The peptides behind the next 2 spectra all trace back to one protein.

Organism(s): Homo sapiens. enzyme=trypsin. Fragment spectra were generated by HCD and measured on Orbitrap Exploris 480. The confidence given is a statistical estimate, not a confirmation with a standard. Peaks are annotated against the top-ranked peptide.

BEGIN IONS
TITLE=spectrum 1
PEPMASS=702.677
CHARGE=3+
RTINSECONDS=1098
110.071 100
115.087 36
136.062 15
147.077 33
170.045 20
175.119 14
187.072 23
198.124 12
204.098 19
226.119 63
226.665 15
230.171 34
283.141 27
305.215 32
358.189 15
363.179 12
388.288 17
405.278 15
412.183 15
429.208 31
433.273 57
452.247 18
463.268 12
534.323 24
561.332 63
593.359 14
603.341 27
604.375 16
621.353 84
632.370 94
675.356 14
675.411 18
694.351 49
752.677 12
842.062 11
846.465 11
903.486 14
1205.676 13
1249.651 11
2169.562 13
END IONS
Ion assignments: 147.077 [y1], 204.098 [y2], 429.208 [y4], 694.351 [y7], 433.273 [b1], 534.323 [b2], 621.353 [b3], 846.465 [b5], 903.486 [b6], 187.072 [y2-NH3], 412.183 [y4-NH3], 603.341 [b3-H2O], 405.278 [a1], 593.359 [a3], 198.124 [int(PQ-CO)], 226.119 [int(PQ)], 283.141 [int(PQG)], 363.179 [int(PQH)], 110.071 [imm(H)], 305.215 [whole tag]
Peptide candidates:
  [+304.2071]-QTSPQGM[+15.9949]PQHPPAPQGQ | 0.99

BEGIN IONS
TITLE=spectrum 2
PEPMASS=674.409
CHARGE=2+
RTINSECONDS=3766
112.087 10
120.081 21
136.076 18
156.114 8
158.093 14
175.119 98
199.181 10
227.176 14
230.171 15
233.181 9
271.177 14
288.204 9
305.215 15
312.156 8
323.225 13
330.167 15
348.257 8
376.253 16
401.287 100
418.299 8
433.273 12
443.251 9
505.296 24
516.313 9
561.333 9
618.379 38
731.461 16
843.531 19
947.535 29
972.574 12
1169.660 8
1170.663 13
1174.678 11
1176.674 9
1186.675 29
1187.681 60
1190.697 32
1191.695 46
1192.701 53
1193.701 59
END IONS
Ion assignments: 175.119 [y1], 288.204 [y2], 401.287 [y3], 516.313 [y4], 843.531 [y7], 972.574 [y8], 376.253 [b1], 505.296 [b2], 618.379 [b3], 731.461 [b4], 947.535 [b6], 158.093 [y1-NH3], 271.177 [y2-NH3], 348.257 [a1], 199.181 [int(II-CO)], 227.176 [int(II)], 312.156 [int(ITD-H2O)], 330.167 [int(ITD)], 443.251 [int(IITD)], 112.087 [imm(R-NH3)], 305.215 [whole tag]
Peptide candidates:
  [+304.2071]-AEIITDLLR | 0.99

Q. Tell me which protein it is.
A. Far upstream element-binding protein 1 (FUBP1, Q96AE4).

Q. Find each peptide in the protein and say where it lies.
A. AEIITDLLR (336-344), QTSPQGMPQHPPAPQGQ (628-644).

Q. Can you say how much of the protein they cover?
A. 26 of 644 residues (4%).